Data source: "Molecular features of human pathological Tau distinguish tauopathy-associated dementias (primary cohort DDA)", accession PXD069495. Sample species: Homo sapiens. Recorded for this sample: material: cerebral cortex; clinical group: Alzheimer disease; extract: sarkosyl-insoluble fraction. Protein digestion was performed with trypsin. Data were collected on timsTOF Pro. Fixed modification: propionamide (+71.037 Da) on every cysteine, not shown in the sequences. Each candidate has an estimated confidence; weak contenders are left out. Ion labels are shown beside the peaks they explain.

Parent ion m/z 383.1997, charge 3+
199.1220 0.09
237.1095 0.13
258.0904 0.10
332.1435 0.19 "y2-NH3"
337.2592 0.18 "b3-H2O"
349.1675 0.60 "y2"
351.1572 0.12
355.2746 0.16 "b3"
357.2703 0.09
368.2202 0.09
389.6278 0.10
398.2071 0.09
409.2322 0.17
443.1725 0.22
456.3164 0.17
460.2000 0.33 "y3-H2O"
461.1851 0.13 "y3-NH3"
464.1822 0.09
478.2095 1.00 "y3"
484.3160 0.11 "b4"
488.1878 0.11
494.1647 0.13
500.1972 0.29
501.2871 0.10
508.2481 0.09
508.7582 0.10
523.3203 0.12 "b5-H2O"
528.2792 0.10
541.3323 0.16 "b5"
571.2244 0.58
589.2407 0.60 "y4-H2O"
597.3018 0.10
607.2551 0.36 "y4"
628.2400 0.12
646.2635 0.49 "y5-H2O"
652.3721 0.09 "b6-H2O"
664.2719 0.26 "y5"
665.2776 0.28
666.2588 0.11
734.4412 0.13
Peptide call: KLLEGEECR
Estimated probability: 99%
PTMs: only the fixed ones; Chemical formula: C47H82N14O17S; Theoretical neutral mass: 1146.5703 Da; Observed mass: 1146.577 Da; Order not fixed by the main ion series: K1-L3, C8-R9